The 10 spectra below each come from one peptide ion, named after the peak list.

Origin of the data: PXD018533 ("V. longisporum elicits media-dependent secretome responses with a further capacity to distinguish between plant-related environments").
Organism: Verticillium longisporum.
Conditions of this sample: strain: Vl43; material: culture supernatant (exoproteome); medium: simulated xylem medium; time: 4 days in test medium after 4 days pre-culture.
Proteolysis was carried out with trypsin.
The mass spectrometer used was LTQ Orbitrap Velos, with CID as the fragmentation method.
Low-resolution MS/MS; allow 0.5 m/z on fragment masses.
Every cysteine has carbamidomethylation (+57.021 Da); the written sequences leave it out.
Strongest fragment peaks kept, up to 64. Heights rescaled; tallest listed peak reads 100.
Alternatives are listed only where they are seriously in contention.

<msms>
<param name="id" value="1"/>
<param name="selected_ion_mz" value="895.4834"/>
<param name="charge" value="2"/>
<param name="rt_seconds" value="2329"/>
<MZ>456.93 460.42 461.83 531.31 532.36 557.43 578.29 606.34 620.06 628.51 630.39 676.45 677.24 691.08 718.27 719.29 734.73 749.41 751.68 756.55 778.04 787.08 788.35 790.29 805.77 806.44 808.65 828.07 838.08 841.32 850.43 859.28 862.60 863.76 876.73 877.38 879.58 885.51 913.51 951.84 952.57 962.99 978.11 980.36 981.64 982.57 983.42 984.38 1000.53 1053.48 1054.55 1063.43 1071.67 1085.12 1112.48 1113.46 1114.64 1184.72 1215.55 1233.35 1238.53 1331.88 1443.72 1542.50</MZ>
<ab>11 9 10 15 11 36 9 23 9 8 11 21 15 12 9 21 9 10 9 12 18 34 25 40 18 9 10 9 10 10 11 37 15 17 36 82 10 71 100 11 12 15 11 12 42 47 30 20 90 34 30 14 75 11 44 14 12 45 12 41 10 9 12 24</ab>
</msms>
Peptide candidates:
1. VYEDVIASPSTAPIVTK [99%]
Mods: none
Chemical formula: C81H132N18O27
Stretches of unproven order: V1-V5, P9-T11, V15-K17
Labelled peaks:
y4+	460.42
y5+	557.43
a5+	578.29
b5+	606.34
y6+	628.51
b6+	719.29
b7+	790.29
b8+	877.38
y9+	913.51
y10+	1000.53
y11+	1071.67
y12+	1184.72
b12-H2O+	1215.55
b12+	1233.35
b14+	1443.72

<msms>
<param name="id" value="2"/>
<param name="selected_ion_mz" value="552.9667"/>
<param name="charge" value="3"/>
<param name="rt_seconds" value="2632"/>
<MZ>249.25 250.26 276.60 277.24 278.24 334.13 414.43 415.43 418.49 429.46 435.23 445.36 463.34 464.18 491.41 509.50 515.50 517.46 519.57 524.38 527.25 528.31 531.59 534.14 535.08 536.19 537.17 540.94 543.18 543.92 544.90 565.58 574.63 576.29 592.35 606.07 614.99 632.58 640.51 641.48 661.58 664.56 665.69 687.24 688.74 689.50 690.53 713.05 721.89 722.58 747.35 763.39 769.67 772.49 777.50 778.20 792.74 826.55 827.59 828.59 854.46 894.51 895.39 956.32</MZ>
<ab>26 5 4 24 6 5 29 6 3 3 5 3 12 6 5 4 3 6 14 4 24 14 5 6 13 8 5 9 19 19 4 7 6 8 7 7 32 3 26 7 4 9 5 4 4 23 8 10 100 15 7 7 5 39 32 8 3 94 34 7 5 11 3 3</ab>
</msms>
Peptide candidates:
1. ITDVVFKDFTGTVSK [99%]
Mods: none
Chemical formula: C76H121N17O24
Stretches of unproven order: V5-K7, D8-F9, G11-K15
Labelled peaks:
y5+	491.41
y6+	592.35
y11++	614.99
y12++	664.56
y13++	721.89
y14++	772.49
y8+	854.46

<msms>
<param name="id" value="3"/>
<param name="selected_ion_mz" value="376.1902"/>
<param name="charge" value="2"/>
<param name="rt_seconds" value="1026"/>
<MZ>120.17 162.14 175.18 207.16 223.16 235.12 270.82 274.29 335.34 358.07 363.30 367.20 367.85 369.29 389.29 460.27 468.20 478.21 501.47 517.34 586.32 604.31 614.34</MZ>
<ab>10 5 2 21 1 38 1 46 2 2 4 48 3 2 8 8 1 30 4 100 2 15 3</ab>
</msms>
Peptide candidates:
1. FSGADVR [99%]
Mods: none
Chemical formula: C32H50N10O11
Stretches of unproven order: none
Labelled peaks:
y1+	175.18
a2+	207.16
b2+	235.12
y2+	274.29
b4+	363.30
precursor-H2O++	367.20
y3+	389.29
y4+	460.27
b5+	478.21
y5+	517.34
y6-H2O+	586.32
y6+	604.31

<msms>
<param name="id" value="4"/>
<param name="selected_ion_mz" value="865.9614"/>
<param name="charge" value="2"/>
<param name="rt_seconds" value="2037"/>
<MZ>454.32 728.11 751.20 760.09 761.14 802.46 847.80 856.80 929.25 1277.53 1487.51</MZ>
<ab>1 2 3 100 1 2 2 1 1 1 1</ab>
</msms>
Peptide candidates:
1. LVPGM[Oxidation]TSNIGYQPLPK [90%]
Mods: oxidation on M5
Chemical formula: C78H127N19O23S
Stretches of unproven order: L1-V2, P3-I9, G10-Q12, P13-K16
Labelled peaks:
y4+	454.32
y6-NH3+	728.11
y14++	760.09
y7+	802.46
b9+	929.25
b12+	1277.53

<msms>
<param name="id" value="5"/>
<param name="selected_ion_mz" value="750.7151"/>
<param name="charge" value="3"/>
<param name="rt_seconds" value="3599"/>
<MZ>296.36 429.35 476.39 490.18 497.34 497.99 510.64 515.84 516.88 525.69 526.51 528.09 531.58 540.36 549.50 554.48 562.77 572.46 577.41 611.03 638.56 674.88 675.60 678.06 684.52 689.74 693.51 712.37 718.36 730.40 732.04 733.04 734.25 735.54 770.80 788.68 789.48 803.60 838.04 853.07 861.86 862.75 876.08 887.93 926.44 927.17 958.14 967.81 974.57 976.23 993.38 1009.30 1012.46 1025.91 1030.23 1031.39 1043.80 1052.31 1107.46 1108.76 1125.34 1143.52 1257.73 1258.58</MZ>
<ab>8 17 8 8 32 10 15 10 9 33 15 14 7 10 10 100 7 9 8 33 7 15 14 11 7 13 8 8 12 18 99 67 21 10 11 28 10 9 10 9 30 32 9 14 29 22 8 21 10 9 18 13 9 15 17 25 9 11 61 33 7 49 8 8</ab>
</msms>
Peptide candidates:
1. VTVVEFLNQIGGPGM[Oxidation]DTEISK [98%]
Mods: oxidation on M15
Chemical formula: C98H160N24O34S
Stretches of unproven order: V1-T2, G14-D16, E18-I19
Labelled peaks:
y4+	476.39
y9++	497.34
y10++	525.69
b5+	528.09
y11++	554.48
b10++	572.46
y5+	577.41
y12++	611.03
y13++	674.88
b13++	678.06
y14++	732.04
b15-H2O++	770.80
y15++	788.68
y16++	861.86
b17++	887.93
y17++	926.44
y18++ or y9-NH3+	976.23
y9+	993.38
b19++	1009.30
b9-H2O+	1012.46
y19++	1025.91
b20++	1052.31
y11+	1107.46
b10+	1143.52
b12+	1257.73

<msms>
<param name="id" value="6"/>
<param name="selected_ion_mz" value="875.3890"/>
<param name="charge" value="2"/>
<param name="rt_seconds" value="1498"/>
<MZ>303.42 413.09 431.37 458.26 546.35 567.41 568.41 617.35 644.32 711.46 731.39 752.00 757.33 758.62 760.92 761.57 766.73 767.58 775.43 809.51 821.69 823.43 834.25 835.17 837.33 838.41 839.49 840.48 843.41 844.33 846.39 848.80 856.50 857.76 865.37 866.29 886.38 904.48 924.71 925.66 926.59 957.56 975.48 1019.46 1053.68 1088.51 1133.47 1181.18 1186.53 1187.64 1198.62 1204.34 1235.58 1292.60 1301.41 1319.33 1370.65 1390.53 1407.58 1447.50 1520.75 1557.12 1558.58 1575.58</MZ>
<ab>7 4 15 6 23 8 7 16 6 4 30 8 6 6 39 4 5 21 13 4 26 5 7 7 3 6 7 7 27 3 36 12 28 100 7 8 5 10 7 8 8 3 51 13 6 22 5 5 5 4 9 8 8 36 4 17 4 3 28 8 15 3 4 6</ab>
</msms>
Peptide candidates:
1. TQIDGM[Oxidation]IEDNADQQR [99%]
Mods: oxidation on M6
Chemical formula: C68H112N22O30S
Stretches of unproven order: T1-Q2
Labelled peaks:
y3+	431.37
b4+	458.26
y4+	546.35
y5+	617.35
b6-H2O+	644.32
y6+	731.39
y13-H2O++	752.00
b7-H2O+	757.33
y13++	760.92
b7+	775.43
y7+	846.39
b8-H2O+	886.38
b8+	904.48
y8-H2O+	957.56
y8+	975.48
b9+	1019.46
y9+	1088.51
b10+	1133.47
b11-H2O+	1186.53
y10+	1235.58
y11+	1292.60
y12-NH3+	1390.53
y12+	1407.58
b13+	1447.50
y13+	1520.75
b14-NH3+	1558.58
b14+	1575.58

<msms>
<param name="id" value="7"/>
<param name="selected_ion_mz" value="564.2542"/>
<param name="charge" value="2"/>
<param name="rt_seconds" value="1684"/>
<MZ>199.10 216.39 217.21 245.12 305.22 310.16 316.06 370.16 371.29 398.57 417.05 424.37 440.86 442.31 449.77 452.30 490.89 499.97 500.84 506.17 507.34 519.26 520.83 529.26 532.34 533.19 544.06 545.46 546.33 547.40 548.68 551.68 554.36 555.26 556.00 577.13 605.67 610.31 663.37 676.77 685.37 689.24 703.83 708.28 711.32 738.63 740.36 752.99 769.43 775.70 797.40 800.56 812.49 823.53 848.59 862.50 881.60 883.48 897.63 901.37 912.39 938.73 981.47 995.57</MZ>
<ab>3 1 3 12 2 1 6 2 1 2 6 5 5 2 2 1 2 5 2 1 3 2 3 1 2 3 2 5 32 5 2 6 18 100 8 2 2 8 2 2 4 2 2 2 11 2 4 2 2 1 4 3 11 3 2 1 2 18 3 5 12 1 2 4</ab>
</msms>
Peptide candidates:
1. DEATTWNYK [99%]
Mods: none
Chemical formula: C50H70N12O18
Stretches of unproven order: D1-E2, N7-Y8
Labelled peaks:
a2+	217.21
b2+	245.12
b3+	316.06
b4+	417.05
y3+	424.37
precursor-H2O++	555.26
y4+	610.31
y5+	711.32
y6+	812.49
y7+	883.48
b8+	981.47
y8-NH3+	995.57

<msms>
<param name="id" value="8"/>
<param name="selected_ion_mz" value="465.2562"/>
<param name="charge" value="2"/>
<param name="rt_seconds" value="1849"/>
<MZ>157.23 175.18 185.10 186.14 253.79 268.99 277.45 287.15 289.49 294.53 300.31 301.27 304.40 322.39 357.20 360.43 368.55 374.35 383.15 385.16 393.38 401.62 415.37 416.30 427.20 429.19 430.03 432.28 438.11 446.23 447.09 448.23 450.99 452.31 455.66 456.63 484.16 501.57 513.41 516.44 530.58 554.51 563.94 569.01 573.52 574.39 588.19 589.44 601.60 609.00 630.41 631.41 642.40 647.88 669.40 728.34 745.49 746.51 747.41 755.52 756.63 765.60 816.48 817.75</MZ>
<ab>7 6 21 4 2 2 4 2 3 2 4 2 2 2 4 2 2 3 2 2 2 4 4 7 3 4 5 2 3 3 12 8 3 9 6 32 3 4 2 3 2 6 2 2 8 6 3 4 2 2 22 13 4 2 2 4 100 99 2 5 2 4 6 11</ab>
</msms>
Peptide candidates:
1. LADGGDLLR [99%]
Mods: none
Chemical formula: C39H68N12O14
Stretches of unproven order: D6-L7
Labelled peaks:
y1+	175.18
b2+	185.10
b3+	300.31
b4+	357.20
precursor-H2O++	456.63
y4+	516.44
y5+	573.52
y6+	630.41
b7+	642.40
y7+	745.49
b8+	755.52
b8+ iso1	756.63
y8+	816.48

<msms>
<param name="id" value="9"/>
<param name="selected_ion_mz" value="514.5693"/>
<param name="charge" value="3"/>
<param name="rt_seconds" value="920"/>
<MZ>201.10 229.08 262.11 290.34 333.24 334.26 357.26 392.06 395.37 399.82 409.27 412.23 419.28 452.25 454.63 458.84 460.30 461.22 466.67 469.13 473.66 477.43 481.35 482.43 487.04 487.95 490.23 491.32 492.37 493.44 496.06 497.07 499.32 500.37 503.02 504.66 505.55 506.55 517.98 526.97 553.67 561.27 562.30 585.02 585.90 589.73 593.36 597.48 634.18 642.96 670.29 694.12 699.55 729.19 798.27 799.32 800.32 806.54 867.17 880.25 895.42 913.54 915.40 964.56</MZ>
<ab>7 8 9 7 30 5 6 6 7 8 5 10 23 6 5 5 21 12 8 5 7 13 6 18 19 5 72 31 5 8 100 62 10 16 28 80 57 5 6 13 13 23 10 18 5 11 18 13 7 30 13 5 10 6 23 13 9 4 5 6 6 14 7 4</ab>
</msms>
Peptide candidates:
1. GSLVGHSDNNAAEDR [99%]
Mods: none
Chemical formula: C60H96N22O26
Stretches of unproven order: G1-S2, G5-D8, D14-R15
Labelled peaks:
y2+	290.34
b4+	357.26
y7++	395.37
y3+	419.28
y13+++	466.67
b10-H2O++	482.43
y4+	490.23
y9++ or y14+++	496.06
b11++	526.97
y5+	561.27
y11++	593.36
y12++	642.96
y13++	699.55

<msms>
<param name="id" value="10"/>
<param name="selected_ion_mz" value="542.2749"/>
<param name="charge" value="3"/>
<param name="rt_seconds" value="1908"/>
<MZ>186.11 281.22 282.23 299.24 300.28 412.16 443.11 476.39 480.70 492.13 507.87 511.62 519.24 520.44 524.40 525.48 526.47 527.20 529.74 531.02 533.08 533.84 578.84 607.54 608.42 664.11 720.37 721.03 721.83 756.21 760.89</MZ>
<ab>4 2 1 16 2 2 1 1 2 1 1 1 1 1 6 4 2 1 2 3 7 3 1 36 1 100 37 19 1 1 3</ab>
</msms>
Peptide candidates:
1. NAIIGADQIEGVHCK [90%]
Mods: only the fixed ones
Chemical formula: C68H113N21O23S
Stretches of unproven order: N1-A2, G5-K15
Labelled peaks:
b2+	186.11
b3+	299.24
b4+	412.16
b11-H2O++	533.08
y11++	607.54
y12++	664.11
y13++	720.37